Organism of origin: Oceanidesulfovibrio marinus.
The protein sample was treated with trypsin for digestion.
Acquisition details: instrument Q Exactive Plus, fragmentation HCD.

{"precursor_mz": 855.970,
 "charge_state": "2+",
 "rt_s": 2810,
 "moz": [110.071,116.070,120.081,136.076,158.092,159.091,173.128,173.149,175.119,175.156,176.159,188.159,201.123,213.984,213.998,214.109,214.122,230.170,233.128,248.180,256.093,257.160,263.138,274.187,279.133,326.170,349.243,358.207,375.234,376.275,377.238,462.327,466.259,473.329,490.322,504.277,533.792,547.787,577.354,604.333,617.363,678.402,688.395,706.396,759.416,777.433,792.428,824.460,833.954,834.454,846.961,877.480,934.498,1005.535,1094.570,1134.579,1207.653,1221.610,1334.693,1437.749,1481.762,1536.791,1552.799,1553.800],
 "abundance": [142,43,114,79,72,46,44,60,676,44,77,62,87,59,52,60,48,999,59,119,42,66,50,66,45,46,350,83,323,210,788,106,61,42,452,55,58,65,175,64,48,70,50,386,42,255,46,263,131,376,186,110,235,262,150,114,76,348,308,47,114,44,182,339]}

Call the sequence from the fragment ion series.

The 2+ precursor at m/z 855.970 corresponds to a neutral mass of 1709.925 Da.

y series (read from the C-terminus; start 19.018, water plus a proton):
y1 175.119: +156.101 = R
y2 274.187: +99.068 = V
y3 375.234: +101.047 = T
y4 504.277: +129.043 = E
y5 617.363: +113.086 = L/I
y7 877.480: +260.117 = a gap consistent with L/I + M(+15.99), or P + Y
y8 934.498: +57.018 = G
y9 1005.535: +71.037 = A
y10 1134.579: +129.044 = E
y11 1221.610: +87.031 = S
y12 1334.693: +113.083 = L/I
From the last y ion up to MH+: 376.24 = F with the terminal +229.16

b ladder (N-terminus first), start = proton (1.007):
b1 377.238: +376.231 = F with the terminal +229.16
b2 490.322: +113.084 = L/I
b3 577.354: +87.032 = S
b4 706.396: +129.042 = E
b5 777.433: +71.037 = A
b6 834.454: +57.021 = G
b8 1094.570: +260.116 = a gap consistent with L/I + M(+15.99), or P + Y
b9 1207.653: +113.083 = L/I
b11 1437.749: +230.096 = a gap consistent with E + T, or M + V
Difference between MH+ less water and the last b ion: 255.17 = a gap consistent with R + V

The steps fix (+229.16)-FLSEAG[260.116 Da]LETVR, where a mass stands for residues that they leave open. L is written for L/I.

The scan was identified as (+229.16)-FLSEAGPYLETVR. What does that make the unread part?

PY accounts for the 260.116 gap (calc. 260.116).
The peptide's calculated mass is 1709.919 Da.

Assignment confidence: 99%
Fragment matches: 175.119 (y(1)); 274.187 (y(2)); 375.234 (y(3)); 504.277 (y(4)); 617.363 (y(5)); 877.480 (y(7)); 934.498 (y(8)); 1005.535 (y(9)); 1134.579 (y(10)); 1221.610 (y(11)); 1334.693 (y(12)); 377.238 (b(1)); 490.322 (b(2)); 577.354 (b(3)); 706.396 (b(4)); 777.433 (b(5)); 834.454 (b(6)); 1094.570 (b(8)); 1207.653 (b(9)); 1437.749 (b(11)); 158.092 (y(1)-NH3); 257.160 (y(2)-NH3); 358.207 (y(3)-NH3); 759.416 (b(5)-H2O); 349.243 (a(1)); 462.327 (a(2)); 678.402 (a(4)); 846.961 (precursor-H2O²⁺); 173.128 (internal LS-CO); 201.123 (internal LS); 120.081 (F immonium); 136.076 (Y immonium); 230.170 (cleaved tag)